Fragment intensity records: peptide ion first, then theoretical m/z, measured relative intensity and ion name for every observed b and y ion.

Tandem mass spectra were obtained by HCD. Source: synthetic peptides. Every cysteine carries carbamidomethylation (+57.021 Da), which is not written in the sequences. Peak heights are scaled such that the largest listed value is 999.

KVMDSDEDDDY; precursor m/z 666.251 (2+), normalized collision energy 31
(1150.421 : 690) [b10]
(1035.394 : 310) [b9]
(920.367 : 240) [b8]
(805.340 : 199) [b7]
(676.297 : 244) [b6]
(561.270 : 69) [b5]
(527.162 : 8) [y4]
(474.238 : 251) [b4]
(460.687 : 5) [b8^2+]
(412.135 : 17) [y3]
(403.173 : 6) [b7^2+]
(359.211 : 206) [b3]
(297.108 : 336) [y2]
(228.171 : 77) [b2]
(182.081 : 999) [y1]

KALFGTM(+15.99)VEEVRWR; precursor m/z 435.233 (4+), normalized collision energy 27
(765.396 : 27) [b7]
(745.410 : 33) [y5]
(639.817 : 30) [y10^2+]
(618.361 : 91) [b6]
(611.313 : 38) [b11^2+]
(611.306 : 38) [y9^2+]
(561.779 : 133) [b10^2+]
(560.782 : 436) [y8^2+]
(517.313 : 159) [b5]
(487.264 : 999) [y7^2+]
(460.292 : 83) [b4]
(437.730 : 417) [y6^2+]
(374.190 : 90) [y8^3+]
(373.209 : 72) [y5^2+]
(361.198 : 33) [y2]
(325.179 : 27) [y7^3+]
(313.223 : 76) [b3]
(308.688 : 330) [y4^2+]
(175.119 : 57) [y1]

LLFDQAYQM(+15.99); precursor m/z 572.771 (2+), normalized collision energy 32
(688.366 : 141) [b6]
(528.212 : 52) [y4]
(489.271 : 77) [b4]
(457.175 : 164) [y3]
(294.112 : 273) [y2]
(227.175 : 317) [b2]
(166.053 : 999) [y1]

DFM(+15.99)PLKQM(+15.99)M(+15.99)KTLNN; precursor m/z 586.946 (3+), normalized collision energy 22
(813.888 : 60) [b13^2+]
(756.867 : 19) [b12^2+]
(748.867 : 203) [y12^2+]
(736.366 : 8) [y6]
(675.349 : 999) [y11^2+]
(626.823 : 16) [y10^2+]
(620.275 : 8) [b5]
(570.281 : 43) [y9^2+]
(512.236 : 7) [b8^2+]
(506.234 : 8) [y8^2+]
(442.204 : 6) [y7^2+]
(410.138 : 196) [b3]
(263.103 : 68) [b2]
(247.104 : 22) [y2]
(133.061 : 100) [y1]

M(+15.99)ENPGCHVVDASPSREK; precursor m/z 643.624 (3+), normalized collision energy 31
(1087.574 : 42) [y10]
(1040.429 : 26) [b9]
(988.506 : 289) [y9]
(891.415 : 122) [y16^2+]
(889.437 : 238) [y8]
(826.894 : 345) [y15^2+]
(774.410 : 235) [y7]
(769.873 : 999) [y14^2+]
(721.346 : 123) [y13^2+]
(703.373 : 109) [y6]
(616.341 : 281) [y5]
(612.820 : 67) [y11^2+]
(578.232 : 33) [b10^2+]
(520.718 : 32) [b9^2+]
(471.184 : 95) [b8^2+]
(421.650 : 110) [b7^2+]
(391.128 : 245) [b3]
(387.709 : 32) [y7^2+]
(352.190 : 30) [y6^2+]
(308.674 : 68) [y5^2+]
(277.085 : 363) [b2]
(147.113 : 91) [y1]

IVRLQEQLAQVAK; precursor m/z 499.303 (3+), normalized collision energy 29
(1179.684 : 8) [b10]
(1051.626 : 18) [b9]
(980.589 : 35) [b8]
(886.499 : 97) [y8]
(867.505 : 348) [b7]
(757.457 : 162) [y7]
(739.446 : 359) [b6]
(691.909 : 719) [y12^2+]
(675.399 : 64) [b12^2+]
(642.375 : 731) [y11^2+]
(639.880 : 12) [b11^2+]
(629.398 : 789) [y6]
(610.404 : 347) [b5]
(590.346 : 24) [b10^2+]
(564.325 : 10) [y10^2+]
(526.317 : 52) [b9^2+]
(516.314 : 999) [y5]
(490.798 : 83) [b8^2+]
(482.345 : 79) [b4]
(445.277 : 200) [y4]
(443.753 : 7) [y8^2+]
(434.256 : 335) [b7^2+]
(370.227 : 341) [b6^2+]
(369.261 : 128) [b3]
(317.218 : 180) [y3]
(315.203 : 70) [y6^2+]
(305.705 : 124) [b5^2+]
(258.661 : 33) [y5^2+]
(241.676 : 9) [b4^2+]
(223.142 : 8) [y4^2+]
(218.150 : 201) [y2]
(213.160 : 161) [b2]
(147.113 : 112) [y1]

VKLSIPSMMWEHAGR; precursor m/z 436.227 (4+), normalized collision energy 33
(1201.524 : 12) [y10]
(1104.471 : 159) [y9]
(1017.439 : 115) [y8]
(886.399 : 527) [y7]
(755.358 : 999) [y6]
(725.456 : 24) [b7]
(601.266 : 210) [y10^2+]
(569.279 : 853) [y5]
(552.739 : 375) [y9^2+]
(541.371 : 162) [b5]
(509.223 : 237) [y8^2+]
(443.703 : 490) [y7^2+]
(440.236 : 907) [y4]
(428.287 : 192) [b4]
(401.180 : 288) [y10^3+]
(378.183 : 374) [y6^2+]
(341.255 : 66) [b3]
(303.178 : 469) [y3]
(285.143 : 34) [y5^2+]
(232.140 : 206) [y2]
(228.171 : 156) [b2]
(220.622 : 171) [y4^2+]
(175.119 : 309) [y1]

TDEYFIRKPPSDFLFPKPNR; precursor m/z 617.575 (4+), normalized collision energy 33
(1053.536 : 77) [b8]
(871.515 : 53) [y7]
(855.430 : 45) [b14^2+]
(798.888 : 75) [b13^2+]
(789.415 : 273) [y19^3+]
(758.431 : 236) [y6]
(751.072 : 163) [y18^3+]
(725.354 : 34) [b12^2+]
(708.058 : 142) [y17^3+]
(707.878 : 166) [y12^2+]
(667.841 : 42) [b11^2+]
(659.351 : 118) [y11^2+]
(653.704 : 114) [y16^3+]
(611.362 : 999) [y5]
(567.309 : 73) [y9^2+]
(566.986 : 37) [y14^3+]
(514.310 : 90) [y4]
(509.795 : 52) [y8^2+]
(472.254 : 122) [y12^3+]
(386.215 : 470) [y3]
(379.719 : 139) [y6^2+]
(346.124 : 152) [b3]
(306.185 : 201) [y5^2+]
(217.082 : 424) [b2]
(175.119 : 166) [y1]

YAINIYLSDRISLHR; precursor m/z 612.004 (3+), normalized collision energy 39
(835.970 : 308) [y14^2+]
(800.452 : 568) [y13^2+]
(781.479 : 29) [y6]
(743.910 : 779) [y12^2+]
(686.888 : 323) [y11^2+]
(630.346 : 619) [y10^2+]
(625.378 : 115) [y5]
(548.815 : 217) [y9^2+]
(512.294 : 116) [y4]
(492.273 : 111) [y8^2+]
(462.235 : 42) [b4]
(425.262 : 35) [y3]
(391.243 : 468) [y6^2+]
(348.192 : 35) [b3]
(312.178 : 51) [y2]
(235.108 : 619) [b2]
(175.119 : 999) [y1]

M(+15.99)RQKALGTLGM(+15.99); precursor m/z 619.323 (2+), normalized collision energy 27
(1072.593 : 127) [b10]
(1015.572 : 143) [b9]
(902.488 : 88) [b8]
(801.440 : 120) [b7]
(744.419 : 153) [b6]
(631.334 : 104) [b5]
(560.297 : 129) [b4]
(536.800 : 166) [b10^2+]
(508.289 : 283) [b9^2+]
(451.747 : 62) [b8^2+]
(437.206 : 79) [y4]
(336.159 : 185) [y3]
(223.075 : 322) [y2]
(166.053 : 999) [y1]

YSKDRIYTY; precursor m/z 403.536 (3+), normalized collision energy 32
(926.473 : 83) [b7]
(830.404 : 51) [y6]
(763.410 : 401) [b6]
(715.377 : 16) [y5]
(650.326 : 270) [b5]
(523.269 : 16) [y8^2+]
(514.264 : 58) [b8^2+]
(494.225 : 24) [b4]
(463.740 : 90) [b7^2+]
(382.208 : 198) [b6^2+]
(325.666 : 406) [b5^2+]
(283.129 : 126) [y2]
(251.103 : 143) [b2]
(182.081 : 999) [y1]